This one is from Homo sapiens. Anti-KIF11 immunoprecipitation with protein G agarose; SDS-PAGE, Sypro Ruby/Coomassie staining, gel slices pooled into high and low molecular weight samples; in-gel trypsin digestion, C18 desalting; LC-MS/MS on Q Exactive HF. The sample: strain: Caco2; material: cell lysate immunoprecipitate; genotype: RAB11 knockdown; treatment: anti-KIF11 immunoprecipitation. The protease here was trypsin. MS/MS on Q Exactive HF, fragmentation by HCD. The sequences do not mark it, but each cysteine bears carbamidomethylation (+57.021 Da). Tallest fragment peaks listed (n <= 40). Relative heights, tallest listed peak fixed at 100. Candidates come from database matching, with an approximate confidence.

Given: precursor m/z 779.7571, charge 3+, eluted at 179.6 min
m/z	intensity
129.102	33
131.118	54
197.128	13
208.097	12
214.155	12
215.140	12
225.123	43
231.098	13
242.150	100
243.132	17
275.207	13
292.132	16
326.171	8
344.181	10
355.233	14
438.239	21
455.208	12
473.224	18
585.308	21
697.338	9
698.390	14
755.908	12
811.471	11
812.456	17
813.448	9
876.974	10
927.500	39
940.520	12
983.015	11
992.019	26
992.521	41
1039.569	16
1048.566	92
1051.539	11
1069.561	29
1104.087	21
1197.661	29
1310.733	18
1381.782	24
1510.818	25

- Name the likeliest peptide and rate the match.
  LQLETEIEALKEELLFM[Dioxidation]KK, probability 90%

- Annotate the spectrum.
  129.102 y(1)-H2O, 214.155 a(2), 215.140 int. LE-CO, 225.123 b(2)-NH3, 231.098 int. ET, 242.150 b(2), 243.132 int. LE, 275.207 y(2), 292.132 int. M[Dioxidation]K, 326.171 int. LET-H2O, 344.181 int. LET, 355.233 b(3), 438.239 y(3), 473.224 int. LETE, 585.308 y(4), 697.338 b(6)-NH3, 698.390 y(5), 755.908 y(12) 2+, 811.471 y(6), 812.456 y(13) 2+, 876.974 b(15) 2+, 927.500 y(15) 2+, 940.520 y(7), 983.015 y(16)-H2O 2+, 992.019 y(16) 2+, 992.521 y(16) 2+ 13C, 1039.569 y(17)-H2O 2+, 1048.566 y(17) 2+, 1051.539 y(8)-H2O, 1069.561 y(8), 1104.087 y(18)-NH3 2+, 1197.661 y(9), 1310.733 y(10), 1381.782 y(11), 1510.818 y(12)

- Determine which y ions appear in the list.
  y2, y3, y4, y5, y6, y7, y8, y9, y10, y11, y12, y13, y15, y16 and y17.

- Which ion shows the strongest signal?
  You are looking at b(2) at m/z 242.150, which corresponds to the first 2 residues (LQ), charge 1+.

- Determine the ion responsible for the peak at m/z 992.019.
  That peak, m/z 992.019, is y(16) 2+: the last 16 residues (ETEIEALKEELLFMKK), charge 2+.